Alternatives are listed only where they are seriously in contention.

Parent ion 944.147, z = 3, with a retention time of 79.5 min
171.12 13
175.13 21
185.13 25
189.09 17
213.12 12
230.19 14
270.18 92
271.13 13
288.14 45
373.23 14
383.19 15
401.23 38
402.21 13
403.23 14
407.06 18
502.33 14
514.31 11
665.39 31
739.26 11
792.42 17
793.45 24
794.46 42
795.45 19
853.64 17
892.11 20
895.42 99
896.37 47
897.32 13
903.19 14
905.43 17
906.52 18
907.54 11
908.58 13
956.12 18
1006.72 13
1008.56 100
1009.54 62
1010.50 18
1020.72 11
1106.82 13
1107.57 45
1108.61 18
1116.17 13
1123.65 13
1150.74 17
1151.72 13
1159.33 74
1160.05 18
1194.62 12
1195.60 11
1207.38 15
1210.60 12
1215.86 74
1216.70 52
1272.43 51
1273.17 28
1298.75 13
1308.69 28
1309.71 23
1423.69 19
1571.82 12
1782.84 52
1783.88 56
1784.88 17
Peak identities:
ion	m/z
y1	175.13
y3	403.23
y4	502.33
y5	665.39
y6	794.46
y7	895.42
y8	1008.56
y9	1107.57
y10	1194.62
y12	1308.69
y13	1423.69
y16	1782.84
y16++	892.11
y17++	956.12
y18++	1006.72
y20++	1159.33
y21++	1215.86
y22++	1272.43
b2	189.09
b3	288.14
b4	401.23
b5	514.31
b2-H2O	171.12
b3-H2O	270.18
b4-H2O	383.19
b16-H2O++	853.64
a4	373.23
b4 isotope	402.21
y6 isotope	795.45
y7 isotope	896.37
y8 isotope	1009.54
y9 isotope	1108.61
y12 isotope	1309.71
y16 isotope	1783.88
Call: TSVILSW(diox)TKPDFDGGSVITEYVVER
Reliability: 85%
Mods: dioxidation on W7; Chemical formula: C127H196N30O43; Explained intensity: 71%; Cleavages seen: 18 of 24; Neutral mass: 2829.419 Da; Order taken from the database: T1-S2, S6-W7, P10-F12, V23-E24

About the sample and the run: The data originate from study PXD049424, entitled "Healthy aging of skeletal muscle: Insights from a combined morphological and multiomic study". The sample was taken from Homo sapiens. Recorded for this sample: material: skeletal muscle biopsy; clinical group: healthy (no neuromuscular disorder); extract: whole tissue protein lysate, tryptic digest. enzyme=trypsin. Mass spectrometer: Orbitrap Fusion Lumos. Fragmentation method: HCD. Fragments were measured at unit resolution, so match them within 0.5 m/z.